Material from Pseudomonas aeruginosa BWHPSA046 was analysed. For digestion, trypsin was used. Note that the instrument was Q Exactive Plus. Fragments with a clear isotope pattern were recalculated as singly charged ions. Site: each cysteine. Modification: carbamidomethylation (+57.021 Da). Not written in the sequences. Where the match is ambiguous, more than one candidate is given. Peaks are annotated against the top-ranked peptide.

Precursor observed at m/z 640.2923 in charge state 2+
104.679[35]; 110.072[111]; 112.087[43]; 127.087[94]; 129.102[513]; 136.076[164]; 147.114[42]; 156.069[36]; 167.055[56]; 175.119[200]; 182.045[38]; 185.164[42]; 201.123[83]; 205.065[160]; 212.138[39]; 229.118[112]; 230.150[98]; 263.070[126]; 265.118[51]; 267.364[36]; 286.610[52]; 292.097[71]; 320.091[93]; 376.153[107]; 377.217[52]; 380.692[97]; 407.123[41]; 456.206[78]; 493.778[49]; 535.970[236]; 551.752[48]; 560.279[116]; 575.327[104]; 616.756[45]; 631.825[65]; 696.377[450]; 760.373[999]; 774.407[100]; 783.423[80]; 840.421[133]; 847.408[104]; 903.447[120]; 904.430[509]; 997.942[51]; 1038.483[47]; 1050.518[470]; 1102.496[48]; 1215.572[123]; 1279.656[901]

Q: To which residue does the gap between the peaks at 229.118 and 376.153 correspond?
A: The spacing comes out at 147.035. That corresponds to methionine (M) with oxidation, residue mass 147.035.

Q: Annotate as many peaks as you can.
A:
y1	175.119
y6	760.373
y6^2	380.692
y7	847.408
y8	904.430
b2	229.118
b3	376.153
y6-CH4SO	696.377
y10-CH4SO	1102.496
b5-CH4SO	456.206
a2	201.123
int(M(+15.99)GS)	292.097
int(DM(+15.99)G)	320.091
int(DM(+15.99)GS)	407.123
Imm-R-NH3	112.087

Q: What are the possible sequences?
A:
#1 IDM(+15.99)GSPNM(+15.99)NLR [very high]

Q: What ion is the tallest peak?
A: At m/z 760.373: y6, corresponding to the last 6 residues (PNMNLR), charge 1+.

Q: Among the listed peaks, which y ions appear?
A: y1, y6, y7 and y8.